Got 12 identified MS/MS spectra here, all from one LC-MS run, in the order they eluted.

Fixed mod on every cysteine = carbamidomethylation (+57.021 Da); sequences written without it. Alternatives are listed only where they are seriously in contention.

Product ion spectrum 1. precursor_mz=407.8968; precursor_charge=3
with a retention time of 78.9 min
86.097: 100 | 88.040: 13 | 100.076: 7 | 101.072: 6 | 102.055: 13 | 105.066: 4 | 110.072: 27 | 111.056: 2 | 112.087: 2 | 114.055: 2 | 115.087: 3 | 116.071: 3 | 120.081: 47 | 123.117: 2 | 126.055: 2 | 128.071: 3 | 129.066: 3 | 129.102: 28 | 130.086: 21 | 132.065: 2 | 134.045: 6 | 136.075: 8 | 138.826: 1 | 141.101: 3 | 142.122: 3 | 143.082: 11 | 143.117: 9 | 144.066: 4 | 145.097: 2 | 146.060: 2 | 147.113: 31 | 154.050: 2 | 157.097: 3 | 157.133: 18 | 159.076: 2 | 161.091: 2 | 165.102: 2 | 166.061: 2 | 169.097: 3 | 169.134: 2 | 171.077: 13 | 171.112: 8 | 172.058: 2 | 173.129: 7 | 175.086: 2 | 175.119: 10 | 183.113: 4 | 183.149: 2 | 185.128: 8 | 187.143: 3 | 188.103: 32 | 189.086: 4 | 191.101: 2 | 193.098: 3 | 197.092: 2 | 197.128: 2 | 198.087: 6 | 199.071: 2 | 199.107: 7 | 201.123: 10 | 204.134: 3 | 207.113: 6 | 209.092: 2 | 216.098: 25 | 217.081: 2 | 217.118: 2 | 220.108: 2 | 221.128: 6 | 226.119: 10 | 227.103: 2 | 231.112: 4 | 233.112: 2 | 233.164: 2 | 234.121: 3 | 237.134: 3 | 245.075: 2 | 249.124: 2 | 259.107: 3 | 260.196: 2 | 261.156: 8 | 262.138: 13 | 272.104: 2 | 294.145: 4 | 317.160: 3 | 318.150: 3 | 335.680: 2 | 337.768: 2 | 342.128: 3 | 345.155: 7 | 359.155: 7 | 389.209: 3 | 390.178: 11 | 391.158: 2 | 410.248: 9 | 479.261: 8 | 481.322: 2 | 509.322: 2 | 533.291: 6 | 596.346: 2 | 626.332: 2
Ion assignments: y1 147.113, y2 204.134, y3 261.156, y5 479.261, y6 626.332, y11^2 533.291, b4 410.248, b5 509.322, y1-H2O 129.102, y1-NH3 130.086, b2-NH3 237.134, a5 481.322, imm(R-NH3) 112.087, imm(F) 120.081
Sequence: RPVGVSFAFGGK - 99%

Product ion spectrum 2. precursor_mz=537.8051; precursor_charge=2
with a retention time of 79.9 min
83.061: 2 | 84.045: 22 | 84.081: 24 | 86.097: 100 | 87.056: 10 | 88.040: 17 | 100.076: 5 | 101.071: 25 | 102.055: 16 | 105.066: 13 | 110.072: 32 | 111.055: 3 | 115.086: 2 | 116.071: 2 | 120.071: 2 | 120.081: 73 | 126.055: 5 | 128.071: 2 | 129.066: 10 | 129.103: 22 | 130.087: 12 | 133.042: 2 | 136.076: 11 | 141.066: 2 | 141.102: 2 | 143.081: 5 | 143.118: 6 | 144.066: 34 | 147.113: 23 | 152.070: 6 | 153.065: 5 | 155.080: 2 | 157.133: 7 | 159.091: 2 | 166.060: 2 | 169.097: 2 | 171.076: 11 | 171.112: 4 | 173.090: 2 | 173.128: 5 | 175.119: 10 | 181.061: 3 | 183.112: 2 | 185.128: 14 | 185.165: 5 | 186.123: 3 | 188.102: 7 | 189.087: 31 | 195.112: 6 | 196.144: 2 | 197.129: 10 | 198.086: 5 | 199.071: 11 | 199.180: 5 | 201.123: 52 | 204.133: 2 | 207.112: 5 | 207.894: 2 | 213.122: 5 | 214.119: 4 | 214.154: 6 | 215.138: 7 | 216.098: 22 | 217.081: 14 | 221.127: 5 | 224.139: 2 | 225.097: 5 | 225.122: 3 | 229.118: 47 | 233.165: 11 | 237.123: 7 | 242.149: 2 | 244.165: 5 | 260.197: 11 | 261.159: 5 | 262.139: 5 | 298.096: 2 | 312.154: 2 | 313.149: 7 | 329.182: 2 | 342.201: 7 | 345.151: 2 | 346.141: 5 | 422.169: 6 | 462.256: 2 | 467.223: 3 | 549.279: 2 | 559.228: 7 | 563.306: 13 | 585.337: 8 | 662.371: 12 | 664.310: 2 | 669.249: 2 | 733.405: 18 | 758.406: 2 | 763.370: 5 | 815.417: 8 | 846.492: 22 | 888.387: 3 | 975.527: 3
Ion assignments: y1 147.113, y2 260.197, y4 462.256, y5 563.306, y6 662.371, y7 733.405, y8 846.492, y9 975.527, b2 229.118, b3 342.201, b8 815.417, y1-H2O 129.103, y1-NH3 130.087, a2 201.123, imm(E-H2O) 84.045, imm(K-NH3) 84.081, imm(L/I) 86.097, imm(D) 88.040, imm(E) 102.055
Sequence: VELAVTSDLK - 99%

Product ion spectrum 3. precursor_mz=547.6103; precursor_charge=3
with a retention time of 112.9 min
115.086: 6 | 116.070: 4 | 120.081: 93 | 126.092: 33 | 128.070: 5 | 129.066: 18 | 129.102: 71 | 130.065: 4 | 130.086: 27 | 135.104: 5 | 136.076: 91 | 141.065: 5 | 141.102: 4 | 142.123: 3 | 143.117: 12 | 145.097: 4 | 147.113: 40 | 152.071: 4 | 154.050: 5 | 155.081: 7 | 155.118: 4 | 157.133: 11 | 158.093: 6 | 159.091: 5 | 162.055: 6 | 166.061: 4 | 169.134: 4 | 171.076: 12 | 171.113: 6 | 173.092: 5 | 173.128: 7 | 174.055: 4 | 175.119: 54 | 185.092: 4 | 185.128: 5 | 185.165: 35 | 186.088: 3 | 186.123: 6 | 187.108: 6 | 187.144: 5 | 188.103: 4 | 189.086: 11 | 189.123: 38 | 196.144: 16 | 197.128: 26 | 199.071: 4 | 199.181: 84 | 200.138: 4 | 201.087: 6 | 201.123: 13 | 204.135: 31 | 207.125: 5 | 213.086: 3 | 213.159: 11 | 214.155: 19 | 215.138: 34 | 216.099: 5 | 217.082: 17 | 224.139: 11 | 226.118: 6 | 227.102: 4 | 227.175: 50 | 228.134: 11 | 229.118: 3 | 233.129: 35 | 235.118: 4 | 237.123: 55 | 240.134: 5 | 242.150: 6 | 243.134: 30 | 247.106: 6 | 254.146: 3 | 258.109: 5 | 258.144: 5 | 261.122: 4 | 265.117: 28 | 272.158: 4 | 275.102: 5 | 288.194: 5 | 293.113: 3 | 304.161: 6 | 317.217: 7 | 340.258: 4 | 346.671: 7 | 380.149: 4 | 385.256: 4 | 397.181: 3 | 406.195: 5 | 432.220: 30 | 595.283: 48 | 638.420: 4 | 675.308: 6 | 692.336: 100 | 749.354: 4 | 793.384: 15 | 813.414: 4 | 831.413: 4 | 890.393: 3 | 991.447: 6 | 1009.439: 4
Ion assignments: y1 175.119, y2 304.161, y3 432.220, y4 595.283, y5 692.336, y5^2 346.671, y6 793.384, b2 227.175, b3 340.258, y1-NH3 158.093, y5-NH3 675.308, y7-H2O 890.393, y8-H2O 991.447, a2 199.181, int LEY 406.195, imm(Y) 136.076
Sequence: LLLEYTDTPYQER - 99%

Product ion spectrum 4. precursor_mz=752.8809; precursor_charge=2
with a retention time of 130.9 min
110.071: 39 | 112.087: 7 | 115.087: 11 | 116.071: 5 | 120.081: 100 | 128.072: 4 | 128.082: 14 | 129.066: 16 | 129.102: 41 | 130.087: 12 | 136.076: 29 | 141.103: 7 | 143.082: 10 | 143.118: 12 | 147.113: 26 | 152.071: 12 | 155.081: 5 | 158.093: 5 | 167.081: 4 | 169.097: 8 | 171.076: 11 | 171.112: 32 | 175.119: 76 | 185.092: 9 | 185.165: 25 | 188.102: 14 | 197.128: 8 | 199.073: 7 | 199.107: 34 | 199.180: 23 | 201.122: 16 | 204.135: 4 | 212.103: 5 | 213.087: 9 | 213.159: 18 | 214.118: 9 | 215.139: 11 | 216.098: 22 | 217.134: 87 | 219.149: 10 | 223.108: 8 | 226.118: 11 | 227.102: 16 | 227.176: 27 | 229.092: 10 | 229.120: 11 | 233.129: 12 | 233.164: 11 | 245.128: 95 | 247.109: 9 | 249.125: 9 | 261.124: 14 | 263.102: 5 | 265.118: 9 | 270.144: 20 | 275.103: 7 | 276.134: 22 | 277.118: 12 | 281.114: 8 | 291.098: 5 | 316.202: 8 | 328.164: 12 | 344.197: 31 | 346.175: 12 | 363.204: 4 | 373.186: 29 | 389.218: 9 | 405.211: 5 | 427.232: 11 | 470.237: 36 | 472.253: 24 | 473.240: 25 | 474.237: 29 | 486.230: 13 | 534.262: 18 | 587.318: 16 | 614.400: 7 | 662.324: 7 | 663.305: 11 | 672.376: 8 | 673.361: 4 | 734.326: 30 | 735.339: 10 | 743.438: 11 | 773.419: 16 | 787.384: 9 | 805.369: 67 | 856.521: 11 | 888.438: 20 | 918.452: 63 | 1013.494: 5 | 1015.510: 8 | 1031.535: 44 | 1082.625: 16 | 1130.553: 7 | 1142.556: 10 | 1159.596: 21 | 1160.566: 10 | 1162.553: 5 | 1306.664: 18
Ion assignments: y1 175.119, y3 405.211, y6 734.326, y7 805.369, y8 918.452, y9 1031.535, y10 1159.596, y11 1306.664, b2 199.107, b3 346.175, b4 474.237, b5 587.318, y1-NH3 158.093, y10-NH3 1142.556, b3-H2O 328.164, a2 171.112, int PFQ 373.186, int FQL 389.218, imm(R-NH3) 112.087, imm(F) 120.081
Sequence: TPFQLIAAEETER - 90%

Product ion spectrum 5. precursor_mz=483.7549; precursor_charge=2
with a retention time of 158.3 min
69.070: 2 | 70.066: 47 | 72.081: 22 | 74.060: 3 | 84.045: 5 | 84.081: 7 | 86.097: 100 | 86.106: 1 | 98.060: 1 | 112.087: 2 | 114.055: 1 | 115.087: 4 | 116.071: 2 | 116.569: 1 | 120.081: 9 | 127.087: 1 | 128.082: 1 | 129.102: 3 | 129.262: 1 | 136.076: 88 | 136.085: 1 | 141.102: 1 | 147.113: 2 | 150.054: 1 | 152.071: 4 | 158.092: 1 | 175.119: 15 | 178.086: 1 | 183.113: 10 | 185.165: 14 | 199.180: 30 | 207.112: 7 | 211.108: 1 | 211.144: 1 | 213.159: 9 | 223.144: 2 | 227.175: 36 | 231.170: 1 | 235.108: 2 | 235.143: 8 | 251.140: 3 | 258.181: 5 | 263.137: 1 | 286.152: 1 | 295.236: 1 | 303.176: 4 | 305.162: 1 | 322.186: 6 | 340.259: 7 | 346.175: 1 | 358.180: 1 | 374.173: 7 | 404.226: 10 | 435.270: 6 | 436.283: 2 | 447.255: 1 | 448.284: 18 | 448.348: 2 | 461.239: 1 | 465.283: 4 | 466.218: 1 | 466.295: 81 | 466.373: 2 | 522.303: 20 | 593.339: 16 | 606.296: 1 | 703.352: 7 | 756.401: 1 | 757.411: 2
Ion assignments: y1 175.119, y2 322.186, y3 435.270, y4 522.303, y5 593.339, y6 756.401, b2 211.108, b3 374.173, y1-NH3 158.092, y2-NH3 305.162, a1 84.045, a2 183.113, a3 346.175, int YA-CO 207.112, int YA 235.108, int VY-CO 235.143, int VY 263.137, imm(V) 72.081, imm(L/I) 86.097, imm(R-NH3) 112.087, imm(F) 120.081, imm(Y) 136.076
Sequence: [Gln->pyro-Glu]-QVYASLFR - 99%

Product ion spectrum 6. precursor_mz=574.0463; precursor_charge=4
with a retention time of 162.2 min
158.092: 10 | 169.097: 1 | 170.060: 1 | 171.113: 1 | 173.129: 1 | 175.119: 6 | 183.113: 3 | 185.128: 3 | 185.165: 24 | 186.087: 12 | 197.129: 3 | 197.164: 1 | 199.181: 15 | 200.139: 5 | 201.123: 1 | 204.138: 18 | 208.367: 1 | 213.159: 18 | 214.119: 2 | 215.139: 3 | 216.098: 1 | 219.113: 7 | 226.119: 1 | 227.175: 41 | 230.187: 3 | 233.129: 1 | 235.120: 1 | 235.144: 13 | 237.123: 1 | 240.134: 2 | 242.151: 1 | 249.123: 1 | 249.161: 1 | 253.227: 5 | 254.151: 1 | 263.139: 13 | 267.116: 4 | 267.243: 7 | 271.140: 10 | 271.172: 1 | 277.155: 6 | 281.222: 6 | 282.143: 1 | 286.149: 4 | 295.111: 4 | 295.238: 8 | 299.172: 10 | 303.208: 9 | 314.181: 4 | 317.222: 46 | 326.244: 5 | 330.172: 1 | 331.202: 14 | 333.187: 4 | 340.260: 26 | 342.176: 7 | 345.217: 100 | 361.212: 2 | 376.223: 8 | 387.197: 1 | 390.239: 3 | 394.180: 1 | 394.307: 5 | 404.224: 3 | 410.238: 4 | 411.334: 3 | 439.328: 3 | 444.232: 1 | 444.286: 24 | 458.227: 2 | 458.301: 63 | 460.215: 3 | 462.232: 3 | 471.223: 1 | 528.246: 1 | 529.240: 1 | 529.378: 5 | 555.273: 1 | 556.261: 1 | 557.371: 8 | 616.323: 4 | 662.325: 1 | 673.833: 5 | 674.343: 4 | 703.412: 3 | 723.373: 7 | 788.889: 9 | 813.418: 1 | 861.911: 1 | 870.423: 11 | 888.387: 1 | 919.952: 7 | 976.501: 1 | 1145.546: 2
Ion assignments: y1 175.119, y3 333.187, y4 462.232, y6 703.412, y6^3 235.144, y11^2 616.323, y12^2 673.833, y13^2 723.373, y14^2 788.889, y15^2 870.423, y16^2 919.952, y17^2 976.501, b3 271.140, b4 342.176, y1-NH3 158.092, y15-NH3^2 861.911, a4 314.181
Sequence: GVNAIVYMVDAADRDKIEASR - 90%

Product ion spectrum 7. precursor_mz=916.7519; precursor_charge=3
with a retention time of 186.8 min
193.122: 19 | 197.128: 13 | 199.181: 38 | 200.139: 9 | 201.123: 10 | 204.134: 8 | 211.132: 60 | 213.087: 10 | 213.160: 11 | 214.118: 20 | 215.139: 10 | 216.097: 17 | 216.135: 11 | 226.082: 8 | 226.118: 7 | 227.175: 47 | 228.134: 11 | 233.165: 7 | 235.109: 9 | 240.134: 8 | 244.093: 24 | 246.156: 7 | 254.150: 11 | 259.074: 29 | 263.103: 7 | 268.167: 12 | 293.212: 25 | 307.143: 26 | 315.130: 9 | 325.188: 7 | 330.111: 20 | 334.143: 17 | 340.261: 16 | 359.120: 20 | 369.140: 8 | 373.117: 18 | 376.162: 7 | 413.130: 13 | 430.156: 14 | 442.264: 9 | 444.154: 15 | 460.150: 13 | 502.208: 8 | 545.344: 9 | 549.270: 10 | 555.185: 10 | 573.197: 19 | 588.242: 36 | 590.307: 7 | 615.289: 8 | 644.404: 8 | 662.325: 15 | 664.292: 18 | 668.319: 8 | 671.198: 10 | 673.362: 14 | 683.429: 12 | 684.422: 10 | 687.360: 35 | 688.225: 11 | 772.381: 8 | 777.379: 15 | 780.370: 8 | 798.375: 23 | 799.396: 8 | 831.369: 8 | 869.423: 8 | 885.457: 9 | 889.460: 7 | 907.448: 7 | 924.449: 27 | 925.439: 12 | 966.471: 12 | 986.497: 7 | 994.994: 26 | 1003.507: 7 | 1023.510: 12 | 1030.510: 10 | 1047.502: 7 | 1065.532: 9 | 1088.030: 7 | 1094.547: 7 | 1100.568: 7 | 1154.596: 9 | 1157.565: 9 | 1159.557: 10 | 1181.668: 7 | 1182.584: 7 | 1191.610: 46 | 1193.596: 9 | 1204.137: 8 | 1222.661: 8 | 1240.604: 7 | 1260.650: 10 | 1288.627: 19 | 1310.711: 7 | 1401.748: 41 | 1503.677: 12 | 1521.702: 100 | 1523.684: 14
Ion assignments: y2 307.143, y4 549.270, y5 664.292, y6 777.379, y7 924.449, y8 1023.510, y9 1094.547, y10 1191.610, y12 1401.748, y17^2 994.994, y18^2 1030.510, y19^2 1088.030
Sequence: CVANEDAPDCSKPLPAVFLDEICK - 90%

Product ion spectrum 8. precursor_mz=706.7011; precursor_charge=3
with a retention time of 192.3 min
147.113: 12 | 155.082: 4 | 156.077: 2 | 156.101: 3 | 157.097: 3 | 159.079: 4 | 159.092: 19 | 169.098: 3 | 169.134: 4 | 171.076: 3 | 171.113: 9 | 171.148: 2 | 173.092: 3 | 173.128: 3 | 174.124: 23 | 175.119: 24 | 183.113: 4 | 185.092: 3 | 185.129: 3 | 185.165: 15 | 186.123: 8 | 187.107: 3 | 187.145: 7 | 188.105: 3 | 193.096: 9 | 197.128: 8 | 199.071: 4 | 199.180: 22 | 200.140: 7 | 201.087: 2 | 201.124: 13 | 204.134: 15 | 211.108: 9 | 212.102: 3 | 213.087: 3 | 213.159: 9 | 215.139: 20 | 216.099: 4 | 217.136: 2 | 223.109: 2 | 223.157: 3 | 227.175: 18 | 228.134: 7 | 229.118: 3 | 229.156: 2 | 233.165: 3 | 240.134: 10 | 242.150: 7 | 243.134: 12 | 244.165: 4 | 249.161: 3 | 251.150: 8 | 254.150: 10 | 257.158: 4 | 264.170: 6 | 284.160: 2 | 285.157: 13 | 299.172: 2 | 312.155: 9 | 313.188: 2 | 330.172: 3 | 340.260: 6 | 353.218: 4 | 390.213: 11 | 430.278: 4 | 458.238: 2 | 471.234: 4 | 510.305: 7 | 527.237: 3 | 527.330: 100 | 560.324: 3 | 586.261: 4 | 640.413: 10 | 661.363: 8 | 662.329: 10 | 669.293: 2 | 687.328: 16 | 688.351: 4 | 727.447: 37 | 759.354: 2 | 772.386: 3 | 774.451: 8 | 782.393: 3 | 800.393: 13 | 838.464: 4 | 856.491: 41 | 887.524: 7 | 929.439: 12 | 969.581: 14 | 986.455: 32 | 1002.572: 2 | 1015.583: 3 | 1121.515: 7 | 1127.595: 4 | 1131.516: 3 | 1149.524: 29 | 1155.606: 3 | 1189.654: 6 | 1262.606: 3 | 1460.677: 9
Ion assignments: y1 175.119, y4 430.278, y5 527.330, y5^2 264.170, y6 640.413, y7 727.447, y8 856.491, y9 969.581, y11 1189.654, b2 251.150, b4 471.234, b5 586.261, b7 800.393, b8 929.439, b9 986.455, b10 1149.524, b11 1262.606, y2-NH3 257.158, y5-NH3 510.305, b6-H2O 669.293, b7-H2O 782.393, b10-H2O 1131.516, b12-H2O^2 687.328, b13-H2O 1460.677, a2 223.157, int PG 155.082, int GV 157.097, int LG 171.113, int SI-CO 173.128, int SI-H2O 183.113, int TL-CO 187.145, int TL-H2O 197.128, int SI 201.124, int TL 215.139, int LE 243.134, int PGV 254.150, int PGVV 353.218
Sequence: HLGYDTLEGYLESIPGVVR - 99%

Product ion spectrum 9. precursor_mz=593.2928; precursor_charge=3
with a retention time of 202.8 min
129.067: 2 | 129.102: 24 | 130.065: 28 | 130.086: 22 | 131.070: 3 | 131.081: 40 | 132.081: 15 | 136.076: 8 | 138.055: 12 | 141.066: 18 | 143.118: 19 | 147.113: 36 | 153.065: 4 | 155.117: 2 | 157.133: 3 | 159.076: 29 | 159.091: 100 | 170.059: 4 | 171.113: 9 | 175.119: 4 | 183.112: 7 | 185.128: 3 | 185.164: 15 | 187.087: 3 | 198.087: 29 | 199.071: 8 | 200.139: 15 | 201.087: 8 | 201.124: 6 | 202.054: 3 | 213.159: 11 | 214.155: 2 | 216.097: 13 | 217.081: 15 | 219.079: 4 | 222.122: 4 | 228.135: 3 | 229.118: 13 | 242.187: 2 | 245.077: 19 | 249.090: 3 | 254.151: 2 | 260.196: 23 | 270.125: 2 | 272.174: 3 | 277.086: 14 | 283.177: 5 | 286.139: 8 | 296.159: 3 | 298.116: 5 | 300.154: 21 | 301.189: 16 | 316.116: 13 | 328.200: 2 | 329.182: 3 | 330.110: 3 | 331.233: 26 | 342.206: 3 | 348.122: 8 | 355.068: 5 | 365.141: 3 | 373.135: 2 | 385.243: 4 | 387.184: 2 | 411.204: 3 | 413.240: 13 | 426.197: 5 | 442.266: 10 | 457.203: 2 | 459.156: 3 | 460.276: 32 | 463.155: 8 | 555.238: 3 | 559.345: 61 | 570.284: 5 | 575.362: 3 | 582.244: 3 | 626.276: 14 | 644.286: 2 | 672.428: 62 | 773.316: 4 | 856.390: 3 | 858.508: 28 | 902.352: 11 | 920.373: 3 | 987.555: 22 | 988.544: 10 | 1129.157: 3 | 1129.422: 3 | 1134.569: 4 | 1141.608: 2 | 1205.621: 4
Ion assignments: y1 147.113, y2 260.196, y3 331.233, y4 460.276, y5 559.345, y6 672.428, y7 858.508, y8 987.555, y10 1205.621, b2 159.076, b3 216.097, b4 329.182, b7 644.286, b9 920.373, y1-H2O 129.102, y1-NH3 130.086, y2-H2O 242.187, y4-H2O 442.266, y6-NH3^2 328.200, b2-H2O 141.066, b3-H2O 198.087, b5-H2O 426.197, b6-H2O 555.238, b7-H2O 626.276, b8-H2O 773.316, b9-H2O 902.352, a2 131.081, int GL-CO 143.118, int AL-CO 157.133, int GL 171.113, int AL 185.128, int LV-CO 185.164, int EA 201.087, int LD-CO 201.124, int LV 213.159, int DE-CO 217.081, int AM[Oxidation] 219.079, int LD 229.118, int DE 245.077, int M[Oxidation]E-CO 249.090, int M[Oxidation]E 277.086, int GLD 286.139, int VEA 300.154, int DEA 316.116, int EAM[Oxidation]-H2O 330.110, int EAM[Oxidation] 348.122, int TGLD 387.184, int LVEA 413.240, imm(W) 159.091
Sequence: GTGLDEAM[Oxidation]EWLVEALK - 99%

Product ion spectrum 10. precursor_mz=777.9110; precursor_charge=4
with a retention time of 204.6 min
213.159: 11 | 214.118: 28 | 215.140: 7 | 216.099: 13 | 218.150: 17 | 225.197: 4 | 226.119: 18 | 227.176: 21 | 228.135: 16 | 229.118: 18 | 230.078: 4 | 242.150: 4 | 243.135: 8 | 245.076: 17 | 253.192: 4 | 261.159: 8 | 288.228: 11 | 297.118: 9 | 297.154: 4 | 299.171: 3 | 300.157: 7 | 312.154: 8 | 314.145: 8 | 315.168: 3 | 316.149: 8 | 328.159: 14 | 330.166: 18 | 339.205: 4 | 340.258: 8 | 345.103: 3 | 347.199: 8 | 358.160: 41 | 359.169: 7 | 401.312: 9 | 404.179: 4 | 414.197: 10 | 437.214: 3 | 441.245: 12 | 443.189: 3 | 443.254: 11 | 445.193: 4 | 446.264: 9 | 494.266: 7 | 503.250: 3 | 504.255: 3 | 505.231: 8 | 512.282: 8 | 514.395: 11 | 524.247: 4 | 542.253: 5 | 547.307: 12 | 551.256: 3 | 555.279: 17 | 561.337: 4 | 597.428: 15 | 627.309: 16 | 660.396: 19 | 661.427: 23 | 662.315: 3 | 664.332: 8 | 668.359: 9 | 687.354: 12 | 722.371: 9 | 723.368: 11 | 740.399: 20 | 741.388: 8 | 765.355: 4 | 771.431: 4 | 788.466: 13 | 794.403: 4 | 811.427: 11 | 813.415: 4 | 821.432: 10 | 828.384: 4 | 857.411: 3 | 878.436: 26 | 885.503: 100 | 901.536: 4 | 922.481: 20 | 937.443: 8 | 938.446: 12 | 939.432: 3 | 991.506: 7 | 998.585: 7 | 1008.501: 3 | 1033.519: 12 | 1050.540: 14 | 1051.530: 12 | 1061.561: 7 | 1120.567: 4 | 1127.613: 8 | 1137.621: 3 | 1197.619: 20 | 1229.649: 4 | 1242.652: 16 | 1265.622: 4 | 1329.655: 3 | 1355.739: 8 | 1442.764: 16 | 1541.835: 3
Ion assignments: y2 218.150, y4 446.264, y5 547.307, y6 660.396, y8 885.503, y8^2 443.254, y9 998.585, y10 1127.613, y11 1242.652, y12 1355.739, y13 1442.764, y14 1541.835, y14^2 771.431, b2 214.118, b3 328.159, b4 441.245, b5 512.282, b6 627.309, b7 740.399, b8 811.427, y19-NH3^2 1033.519, b5-H2O 494.266, b7-H2O 722.371, b7-NH3 723.368, b8-NH3 794.403, b10-H2O 1008.501, int SQV-H2O 297.154, int NLA 299.171, int LAD 300.157, int LTD-H2O 312.154, int GQQ 314.145, int SQV 315.168, int SLD 316.149, int LTD 330.166, int LPQ 339.205, int LDE 358.160, int NLAD 414.197, int EGQQ 443.189, int SLDE 445.193, int PQLTD 555.279, int PQLTDI 668.359
Sequence: NVNLADIASQVEGQQVSLDELPQLTDIAK - 99%

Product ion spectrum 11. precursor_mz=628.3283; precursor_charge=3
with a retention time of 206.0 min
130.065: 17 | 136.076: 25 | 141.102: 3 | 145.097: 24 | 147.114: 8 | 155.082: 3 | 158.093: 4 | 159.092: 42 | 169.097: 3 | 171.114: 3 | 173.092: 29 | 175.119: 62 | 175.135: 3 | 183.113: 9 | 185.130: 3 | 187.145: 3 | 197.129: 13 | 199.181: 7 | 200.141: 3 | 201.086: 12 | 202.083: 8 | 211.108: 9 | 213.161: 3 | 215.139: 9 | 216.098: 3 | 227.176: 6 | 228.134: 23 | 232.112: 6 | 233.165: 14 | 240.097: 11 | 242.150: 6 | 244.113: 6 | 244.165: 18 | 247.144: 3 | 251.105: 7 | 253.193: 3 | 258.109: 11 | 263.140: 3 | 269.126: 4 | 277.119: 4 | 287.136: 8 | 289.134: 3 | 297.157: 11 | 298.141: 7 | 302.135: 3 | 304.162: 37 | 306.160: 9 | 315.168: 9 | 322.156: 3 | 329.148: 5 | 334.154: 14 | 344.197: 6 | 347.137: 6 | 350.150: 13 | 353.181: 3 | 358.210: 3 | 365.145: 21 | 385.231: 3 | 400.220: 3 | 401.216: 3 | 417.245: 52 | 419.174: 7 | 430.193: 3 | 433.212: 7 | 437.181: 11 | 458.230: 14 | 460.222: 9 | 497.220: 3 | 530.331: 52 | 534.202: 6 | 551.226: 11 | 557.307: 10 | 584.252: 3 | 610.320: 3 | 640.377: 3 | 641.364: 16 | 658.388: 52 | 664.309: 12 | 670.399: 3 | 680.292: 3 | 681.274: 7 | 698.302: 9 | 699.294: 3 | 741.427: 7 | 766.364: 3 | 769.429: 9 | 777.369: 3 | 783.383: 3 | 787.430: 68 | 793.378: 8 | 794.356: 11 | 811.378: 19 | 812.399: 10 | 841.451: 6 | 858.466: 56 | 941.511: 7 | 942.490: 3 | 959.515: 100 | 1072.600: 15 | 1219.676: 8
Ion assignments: y1 175.119, y2 304.162, y3 417.245, y4 530.331, y5 658.388, y6 787.430, y7 858.466, y8 959.515, y9 1072.600, y10 1219.676, b2 228.134, b3 315.168, b5 664.309, b6 811.378, y1-NH3 158.093, y2-NH3 287.136, y3-NH3 400.220, y5-H2O 640.377, y5-NH3 641.364, y8-H2O 941.511, y8-NH3 942.490, b2-NH3 211.108, b3-H2O 297.157, b3-NH3 298.141, b4-H2O 460.222, b6-NH3 794.356, a2 200.141, a6 783.383, int TA-CO 145.097, int TA-H2O 155.082, int TA 173.092, int IT-CO 187.145, int IT-H2O 197.129, int LI-CO 199.181, int AE 201.086, int NS 202.083, int IT 215.139, int LI 227.176, int EQ-H2O 240.097, int QL 242.150, int SY 251.105, int EQ 258.109, int TAE 302.135, int WF-CO 306.160, int YW-CO 322.156, int AEQ 329.148, int WF 334.154, int NSY-H2O 347.137, int YW 350.150, int NSY 365.145, int SYW-H2O 419.174, int TAEQ 430.193, int SYW 437.181, int YWF 497.220, int NSYW 551.226, int SYWF 584.252, imm(Y) 136.076, imm(W) 159.092
Sequence: INSYWFITAEQLIER - 99%

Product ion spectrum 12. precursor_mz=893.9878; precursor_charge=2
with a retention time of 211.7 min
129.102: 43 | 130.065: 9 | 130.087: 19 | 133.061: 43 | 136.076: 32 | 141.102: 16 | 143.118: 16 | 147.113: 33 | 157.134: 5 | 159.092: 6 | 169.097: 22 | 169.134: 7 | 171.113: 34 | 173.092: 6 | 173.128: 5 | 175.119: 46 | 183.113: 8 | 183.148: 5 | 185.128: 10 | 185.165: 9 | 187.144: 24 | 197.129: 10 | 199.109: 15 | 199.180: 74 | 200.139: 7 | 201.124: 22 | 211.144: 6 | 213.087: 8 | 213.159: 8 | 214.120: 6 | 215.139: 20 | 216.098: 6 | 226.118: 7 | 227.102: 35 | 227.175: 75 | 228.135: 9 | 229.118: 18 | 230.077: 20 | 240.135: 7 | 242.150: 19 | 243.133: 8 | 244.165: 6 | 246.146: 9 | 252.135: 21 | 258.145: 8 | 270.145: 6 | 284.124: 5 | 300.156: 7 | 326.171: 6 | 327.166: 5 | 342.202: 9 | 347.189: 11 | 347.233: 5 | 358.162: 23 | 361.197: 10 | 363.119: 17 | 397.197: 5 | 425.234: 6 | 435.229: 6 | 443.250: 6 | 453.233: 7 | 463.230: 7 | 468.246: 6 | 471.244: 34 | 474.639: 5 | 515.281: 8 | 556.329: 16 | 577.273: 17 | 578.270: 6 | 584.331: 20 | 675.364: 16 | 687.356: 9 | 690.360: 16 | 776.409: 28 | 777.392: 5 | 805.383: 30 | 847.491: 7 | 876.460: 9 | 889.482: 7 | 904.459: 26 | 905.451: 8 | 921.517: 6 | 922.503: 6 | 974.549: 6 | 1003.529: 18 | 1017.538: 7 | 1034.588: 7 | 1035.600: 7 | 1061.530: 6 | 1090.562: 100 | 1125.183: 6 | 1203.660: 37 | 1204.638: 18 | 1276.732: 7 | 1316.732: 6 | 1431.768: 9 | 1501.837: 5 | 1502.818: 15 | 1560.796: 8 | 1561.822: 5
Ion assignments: y1 175.119, y2 361.197, y5 675.364, y6 776.409, y7 889.482, y8 1003.529, y9 1090.562, y10 1203.660, y11 1316.732, y12 1431.768, y13 1560.796, b2 227.175, b4 471.244, b5 584.331, b4-H2O 453.233, a2 199.180, a4 443.250, int DLI 342.202, int LED 358.162, imm(W) 159.092
Sequence: ILEDLISNLTSNLWR - 99%

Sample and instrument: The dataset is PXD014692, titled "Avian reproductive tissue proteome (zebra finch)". Organism(s): Taeniopygia guttata. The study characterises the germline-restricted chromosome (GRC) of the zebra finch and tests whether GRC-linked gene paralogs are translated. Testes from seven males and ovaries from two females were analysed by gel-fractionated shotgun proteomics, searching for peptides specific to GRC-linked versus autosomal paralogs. Sample conditions: run type: fraction series; extract: RIPA buffer protein extract, SDS-PAGE in-gel tryptic digest. Digestion was done with trypsin. The peptide ions were fragmented by HCD; the mass spectrometer was Q Exactive.